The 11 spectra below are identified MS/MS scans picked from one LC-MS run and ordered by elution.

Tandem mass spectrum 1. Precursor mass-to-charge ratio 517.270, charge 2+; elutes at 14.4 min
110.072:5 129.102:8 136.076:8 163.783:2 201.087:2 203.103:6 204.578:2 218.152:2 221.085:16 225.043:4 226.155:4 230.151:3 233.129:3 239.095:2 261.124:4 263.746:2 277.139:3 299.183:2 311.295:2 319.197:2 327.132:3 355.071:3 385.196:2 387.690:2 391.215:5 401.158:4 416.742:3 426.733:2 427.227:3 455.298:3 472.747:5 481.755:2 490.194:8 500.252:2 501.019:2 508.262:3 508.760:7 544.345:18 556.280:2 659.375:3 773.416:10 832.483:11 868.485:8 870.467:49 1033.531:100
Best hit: YPNDPKTKA, very strong, 99%
Modified residues: none
Theoretical neutral mass: 1032.5240 Da
Explained intensity: 68%
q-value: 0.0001
Precursor neutral mass: 1032.525 Da
Residues whose order the peaks leave open: P5-K6
Peak annotations: precursor = 1033.53, y8 = 870.47, y5 = 544.35, y7 = 773.42, immonium Y = 136.08, b4 = 490.19, precursor-NH3²⁺ = 508.76, b8²⁺ = 472.75, b2 = 261.12, int PND = 327.13, y6 = 659.38, a2 = 233.13, y8-NH3²⁺ = 427.23, precursor-H2O²⁺ = 508.26, int PKTK = 455.30, y3 = 319.20, y2 = 218.15, y8-H2O²⁺ = 426.73

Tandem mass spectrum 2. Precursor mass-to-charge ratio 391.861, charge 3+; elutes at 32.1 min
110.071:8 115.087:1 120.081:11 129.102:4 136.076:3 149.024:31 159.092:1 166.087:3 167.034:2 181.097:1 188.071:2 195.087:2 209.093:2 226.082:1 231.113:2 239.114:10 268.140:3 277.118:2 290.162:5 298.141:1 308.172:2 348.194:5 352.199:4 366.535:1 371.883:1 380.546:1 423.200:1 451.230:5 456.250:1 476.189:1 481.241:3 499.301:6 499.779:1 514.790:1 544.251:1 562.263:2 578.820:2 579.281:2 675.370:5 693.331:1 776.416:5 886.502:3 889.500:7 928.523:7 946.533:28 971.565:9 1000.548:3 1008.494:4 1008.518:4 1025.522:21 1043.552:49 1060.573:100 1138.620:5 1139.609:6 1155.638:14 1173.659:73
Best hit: HTLENQREF, strong, 90%
Modified residues: none
Theoretical neutral mass: 1172.5574 Da
Explained intensity: 11%
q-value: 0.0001
Precursor neutral mass: 1172.561 Da
Residues whose order the peaks leave open: H1-T2, N5-Q6, R7-E8
Peak annotations: immonium F = 120.08, b2 = 239.11, immonium H = 110.07, y3 = 451.23, b3 = 352.20, b8 = 1008.49, y1 = 166.09, b4 = 481.24, y4-NH3 = 562.26, y2-H2O = 277.12, y5 = 693.33
Probable co-eluting peptide: QRFSRPRNL [z=3] - y4 = 499.30, b5 = 675.37, y7 = 889.50, b7 = 928.52

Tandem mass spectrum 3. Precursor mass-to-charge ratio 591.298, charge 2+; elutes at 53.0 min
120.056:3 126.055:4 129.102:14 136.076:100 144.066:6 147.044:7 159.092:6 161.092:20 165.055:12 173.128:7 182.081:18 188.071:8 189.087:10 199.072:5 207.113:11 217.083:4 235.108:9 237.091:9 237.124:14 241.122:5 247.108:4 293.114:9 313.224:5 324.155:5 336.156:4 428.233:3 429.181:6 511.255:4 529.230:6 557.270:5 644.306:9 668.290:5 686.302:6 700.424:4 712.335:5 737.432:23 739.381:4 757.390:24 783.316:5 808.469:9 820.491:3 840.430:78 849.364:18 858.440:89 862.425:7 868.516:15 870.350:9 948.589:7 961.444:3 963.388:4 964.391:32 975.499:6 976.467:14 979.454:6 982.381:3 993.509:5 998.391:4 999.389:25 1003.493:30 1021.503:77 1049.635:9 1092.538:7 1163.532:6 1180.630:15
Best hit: KPMAESITYAA, very strong, 99%
Modified residues: none
Theoretical neutral mass: 1180.5798 Da
Explained intensity: 57%
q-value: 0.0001
Precursor neutral mass: 1180.581 Da
Residues whose order the peaks leave open: K1-A4
Peak annotations: immonium Y = 136.08, b8 = 858.44, b8-H2O = 840.43, b9 = 1021.50, b9-H2O = 1003.49, b7 = 757.39, y2 = 161.09, int YA-CO = 207.11, int ES-CO = 189.09, b6 = 644.31, int YA = 235.11, b10 = 1092.54, int PMAE = 429.18, b5 = 557.27, int ES-H2O = 199.07, a9 = 993.51, y3 = 324.16, b7-H2O = 739.38, int ES = 217.08, b9²⁺ = 511.26, int TYA = 336.16, b4 = 428.23

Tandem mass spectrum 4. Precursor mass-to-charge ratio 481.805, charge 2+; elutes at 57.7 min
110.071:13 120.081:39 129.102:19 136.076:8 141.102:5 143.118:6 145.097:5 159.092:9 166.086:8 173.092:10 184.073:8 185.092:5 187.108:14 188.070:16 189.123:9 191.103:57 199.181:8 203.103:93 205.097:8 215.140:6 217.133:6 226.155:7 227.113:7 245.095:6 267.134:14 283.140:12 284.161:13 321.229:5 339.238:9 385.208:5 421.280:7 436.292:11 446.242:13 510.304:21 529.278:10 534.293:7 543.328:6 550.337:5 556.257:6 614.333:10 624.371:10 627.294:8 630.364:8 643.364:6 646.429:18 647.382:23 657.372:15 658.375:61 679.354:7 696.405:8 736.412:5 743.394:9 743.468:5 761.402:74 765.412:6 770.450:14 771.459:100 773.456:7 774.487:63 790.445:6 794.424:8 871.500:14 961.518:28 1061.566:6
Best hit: KPLPPIQVA, strong, 90%
Modified residues: none
Theoretical neutral mass: 961.5961 Da
Explained intensity: 13%
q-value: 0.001
Precursor neutral mass: 961.595 Da
Residues whose order the peaks leave open: K1-P2, P5-I6, V8-A9
Peak annotations: b7 = 774.49, b6 = 646.43, b4 = 436.29, y6 = 624.37, y2 = 189.12, b3 = 339.24, b2 = 226.16, b3-H2O = 321.23
Probable co-eluting peptide: KPANVFITA [z=2] - y2 = 191.10, b5 = 510.30, b6 = 657.37, b7 = 770.45, b8 = 871.50

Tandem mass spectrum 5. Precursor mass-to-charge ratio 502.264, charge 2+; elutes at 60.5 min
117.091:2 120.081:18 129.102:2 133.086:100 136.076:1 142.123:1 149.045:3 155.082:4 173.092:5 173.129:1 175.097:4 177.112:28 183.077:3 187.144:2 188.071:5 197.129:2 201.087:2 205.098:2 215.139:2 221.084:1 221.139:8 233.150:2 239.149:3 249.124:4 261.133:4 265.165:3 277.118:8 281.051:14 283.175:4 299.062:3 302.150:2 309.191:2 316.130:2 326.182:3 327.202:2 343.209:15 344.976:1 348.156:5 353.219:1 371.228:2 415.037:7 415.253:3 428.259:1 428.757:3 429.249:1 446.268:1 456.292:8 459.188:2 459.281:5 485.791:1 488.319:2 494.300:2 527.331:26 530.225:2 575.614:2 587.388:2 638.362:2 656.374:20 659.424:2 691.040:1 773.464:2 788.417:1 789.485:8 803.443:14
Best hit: EAFEAIPRA, very strong, 99%
Modified residues: none
Theoretical neutral mass: 1002.5134 Da
Explained intensity: 31%
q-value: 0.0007
Precursor neutral mass: 1002.513 Da
Residues whose order the peaks leave open: E1-A2, P7-A9
Peak annotations: y5 = 527.33, y6 = 656.37, immonium F = 120.08, y3 = 343.21, y7 = 803.44, y4 = 456.29, b3 = 348.16, a2 = 173.09, y3-NH3 = 326.18, b2-H2O = 183.08, b2 = 201.09, b4-H2O = 459.19, y6-H2O = 638.36, b5-H2O = 530.23

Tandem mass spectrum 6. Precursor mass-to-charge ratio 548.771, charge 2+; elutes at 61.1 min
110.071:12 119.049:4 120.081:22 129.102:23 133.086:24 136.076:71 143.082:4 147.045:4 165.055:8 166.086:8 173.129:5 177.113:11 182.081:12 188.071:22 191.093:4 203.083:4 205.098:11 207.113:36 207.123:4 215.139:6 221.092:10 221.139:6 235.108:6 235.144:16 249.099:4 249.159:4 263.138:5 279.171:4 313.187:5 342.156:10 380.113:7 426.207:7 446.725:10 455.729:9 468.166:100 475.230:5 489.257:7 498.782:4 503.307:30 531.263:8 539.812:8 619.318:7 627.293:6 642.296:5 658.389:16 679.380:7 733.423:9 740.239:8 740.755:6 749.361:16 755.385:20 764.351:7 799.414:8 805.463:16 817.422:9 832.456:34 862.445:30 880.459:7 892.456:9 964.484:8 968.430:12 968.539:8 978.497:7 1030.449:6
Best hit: KGFGDHIHW, strong, 90%
Modified residues: none
Theoretical neutral mass: 1095.5250 Da
Explained intensity: 13%
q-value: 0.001
Precursor neutral mass: 1095.527 Da
Residues whose order the peaks leave open: G2-F3, G4-H6
Peak annotations: immonium F = 120.08, b7 = 755.39, y8 = 968.43, immonium H = 110.07, y1 = 205.10, b8²⁺ = 446.73, y2 = 342.16, y6 = 764.35, b6 = 642.30

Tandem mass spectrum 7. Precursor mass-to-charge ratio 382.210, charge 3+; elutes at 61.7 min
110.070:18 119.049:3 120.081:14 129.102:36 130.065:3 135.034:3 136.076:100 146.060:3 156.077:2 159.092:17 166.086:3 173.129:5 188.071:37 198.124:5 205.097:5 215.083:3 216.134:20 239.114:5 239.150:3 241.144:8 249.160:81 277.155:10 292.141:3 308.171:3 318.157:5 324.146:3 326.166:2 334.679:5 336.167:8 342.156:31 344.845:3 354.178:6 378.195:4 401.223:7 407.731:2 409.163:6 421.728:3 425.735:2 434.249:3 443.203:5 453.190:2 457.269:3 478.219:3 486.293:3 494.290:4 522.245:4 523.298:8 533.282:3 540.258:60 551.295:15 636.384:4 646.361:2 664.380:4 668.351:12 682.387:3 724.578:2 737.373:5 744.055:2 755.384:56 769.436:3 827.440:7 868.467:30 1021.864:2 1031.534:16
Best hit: IYLSKPTHW, very strong, 99%
Modified residues: none
Theoretical neutral mass: 1143.6077 Da
Explained intensity: 69%
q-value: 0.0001
Precursor neutral mass: 1143.608 Da
Residues whose order the peaks leave open: none
Peak annotations: immonium Y = 136.08, a2 = 249.16, y4 = 540.26, y6 = 755.38, y2 = 342.16, y7 = 868.47, int SK = 216.13, immonium H = 110.07, immonium W = 159.09, y8 = 1031.53, y5 = 668.35, b2 = 277.16, int PTH = 336.17, y6-H2O = 737.37, int PTH-H2O = 318.16, int TH = 239.11, y5²⁺ = 334.68, y1 = 205.10, int SK-H2O = 198.12, y3 = 443.20, y4-H2O = 522.25, y6²⁺ = 378.20, y2-H2O = 324.15, y5-NH3²⁺ = 326.17, y7-H2O²⁺ = 425.74

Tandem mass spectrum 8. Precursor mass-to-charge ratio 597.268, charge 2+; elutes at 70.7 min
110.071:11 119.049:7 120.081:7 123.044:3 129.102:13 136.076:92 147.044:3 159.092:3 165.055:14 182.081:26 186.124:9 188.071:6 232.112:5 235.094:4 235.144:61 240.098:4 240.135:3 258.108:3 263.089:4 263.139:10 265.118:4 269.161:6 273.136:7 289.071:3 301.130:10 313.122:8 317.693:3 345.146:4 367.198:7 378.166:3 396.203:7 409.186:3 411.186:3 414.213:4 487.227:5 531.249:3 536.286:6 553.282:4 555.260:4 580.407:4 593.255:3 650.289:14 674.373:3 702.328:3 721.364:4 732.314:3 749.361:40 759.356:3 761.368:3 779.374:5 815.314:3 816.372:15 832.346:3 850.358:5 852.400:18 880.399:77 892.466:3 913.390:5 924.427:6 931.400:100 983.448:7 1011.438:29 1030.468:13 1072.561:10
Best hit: YVDGGFGMGKY, very strong, 99%
Modified residues: none
Theoretical neutral mass: 1192.5223 Da
Explained intensity: 47%
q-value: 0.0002
Precursor neutral mass: 1192.521 Da
Residues whose order the peaks leave open: G7-M8, G9-K10
Peak annotations: y9 = 931.40, immonium Y = 136.08, a2 = 235.14, y1 = 182.08, y8 = 816.37, y10 = 1030.47, b2 = 263.14, int GK = 186.12, immonium F = 120.08, y3 = 367.20, y9-H2O = 913.39, y5 = 555.26, y7 = 759.36, y6 = 702.33, b3 = 378.17
Probable co-eluting peptide: TRNDYVMMY [z=2] - y2 = 313.12, b4 = 487.23, b5 = 650.29, b6 = 749.36, b7 = 880.40, b8 = 1011.44

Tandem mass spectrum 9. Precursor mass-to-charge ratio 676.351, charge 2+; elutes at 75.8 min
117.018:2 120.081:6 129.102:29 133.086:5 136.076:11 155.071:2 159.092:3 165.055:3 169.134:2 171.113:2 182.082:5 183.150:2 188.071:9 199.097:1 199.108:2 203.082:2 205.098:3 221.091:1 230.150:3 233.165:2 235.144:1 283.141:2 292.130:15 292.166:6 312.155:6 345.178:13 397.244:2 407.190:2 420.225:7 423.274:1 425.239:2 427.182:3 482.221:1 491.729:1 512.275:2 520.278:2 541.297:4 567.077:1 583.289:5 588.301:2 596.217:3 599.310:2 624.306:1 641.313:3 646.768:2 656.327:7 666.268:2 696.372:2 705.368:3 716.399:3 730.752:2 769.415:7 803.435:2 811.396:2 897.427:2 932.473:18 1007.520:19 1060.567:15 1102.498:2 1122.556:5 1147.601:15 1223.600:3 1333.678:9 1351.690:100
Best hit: KTDPVDIYKSW, very strong, 99%
Modified residues: none
Theoretical neutral mass: 1350.6820 Da
Explained intensity: 68%
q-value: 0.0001
Precursor neutral mass: 1350.687 Da
Residues whose order the peaks leave open: P4-V5
Peak annotations: precursor = 1351.69, y8 = 1007.52, b8 = 932.47, y2 = 292.13, b9 = 1060.57, b10 = 1147.60, b3 = 345.18, immonium Y = 136.08, b7 = 769.42, y3 = 420.23, b6 = 656.33, int DPV = 312.16, y4 = 583.29, y9 = 1122.56, b5 = 541.30, int DPVD = 427.18, immonium W = 159.09, y1 = 205.10, int PVDIYK = 716.40, y10 = 1223.60, b2 = 230.15, int PVDI = 425.24, int PVDIY = 588.30, y5 = 696.37, y6 = 811.40, int DIYK = 520.28

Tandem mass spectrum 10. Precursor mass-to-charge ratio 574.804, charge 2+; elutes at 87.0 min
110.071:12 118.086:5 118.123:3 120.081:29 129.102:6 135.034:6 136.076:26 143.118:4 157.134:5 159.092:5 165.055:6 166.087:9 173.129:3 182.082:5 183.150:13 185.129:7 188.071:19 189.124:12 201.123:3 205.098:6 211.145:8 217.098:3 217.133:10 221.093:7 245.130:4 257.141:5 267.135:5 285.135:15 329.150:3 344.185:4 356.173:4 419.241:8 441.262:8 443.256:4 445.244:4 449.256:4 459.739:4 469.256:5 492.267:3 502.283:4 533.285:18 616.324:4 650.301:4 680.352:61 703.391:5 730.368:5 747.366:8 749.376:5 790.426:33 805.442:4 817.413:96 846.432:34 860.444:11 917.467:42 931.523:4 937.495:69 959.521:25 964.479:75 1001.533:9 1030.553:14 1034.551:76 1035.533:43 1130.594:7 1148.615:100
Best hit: IAFHFNPRF, very strong, 99%
Modified residues: none
Theoretical neutral mass: 1147.5927 Da
Explained intensity: 33%
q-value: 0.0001
Precursor neutral mass: 1147.593 Da
Residues whose order the peaks leave open: I1-A2, P7-R8
Peak annotations: y6 = 817.41, y7 = 964.48, y5 = 680.35, immonium F = 120.08, y4 = 533.29, immonium H = 110.07, y1 = 166.09, a4 = 441.26, y3 = 419.24, b2 = 185.13, b6 = 730.37, b4 = 469.26, a2 = 157.13, b5 = 616.32, int AFH = 356.17, b8²⁺ = 492.27
Probable co-eluting peptide: LPFSMRGAVAV [z=2] - y1 = 118.09, y2 = 189.12, b2 = 211.15, b4 = 445.24, y7 = 703.39, y8 = 790.43, b8 = 860.44, y9 = 937.50, b9 = 959.52, b10 = 1030.55, y10 = 1034.55

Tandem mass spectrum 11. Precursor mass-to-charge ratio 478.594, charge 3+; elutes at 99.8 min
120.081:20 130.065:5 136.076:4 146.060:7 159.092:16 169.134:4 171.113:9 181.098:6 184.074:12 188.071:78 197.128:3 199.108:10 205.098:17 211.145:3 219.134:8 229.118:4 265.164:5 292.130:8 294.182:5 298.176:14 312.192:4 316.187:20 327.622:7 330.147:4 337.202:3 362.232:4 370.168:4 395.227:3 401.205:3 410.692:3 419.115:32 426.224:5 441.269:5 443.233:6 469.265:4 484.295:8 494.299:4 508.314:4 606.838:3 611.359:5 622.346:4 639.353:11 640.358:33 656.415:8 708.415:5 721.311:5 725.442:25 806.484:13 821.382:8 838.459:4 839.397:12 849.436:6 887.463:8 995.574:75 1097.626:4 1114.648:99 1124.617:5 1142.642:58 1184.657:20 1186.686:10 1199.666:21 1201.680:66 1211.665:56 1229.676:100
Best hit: RALRLDVGNFSW, strong, 90%
Modified residues: none
Theoretical neutral mass: 1432.7575 Da
Explained intensity: 54%
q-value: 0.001
Precursor neutral mass: 1432.760 Da
Residues whose order the peaks leave open: R1-D6, V7-G8
Peak annotations: b11 = 1229.68, a10 = 1114.65, b9 = 995.57, a11 = 1201.68, b10 = 1142.64, b11-H2O = 1211.67, b6 = 725.44, immonium F = 120.08, y1 = 205.10, immonium W = 159.09, y2 = 292.13, b8²⁺ = 441.27, b6-NH3 = 708.42

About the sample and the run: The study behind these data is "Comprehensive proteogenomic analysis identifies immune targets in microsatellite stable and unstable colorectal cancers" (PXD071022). The material is from Homo sapiens. Sample details: material: primary tumor tissue (colon); clinical group: colorectal adenocarcinoma; extract: HLA class I peptides (W6/32 immunoprecipitation). Enzyme: none (no digestion step). The instrument used was Orbitrap Ascend.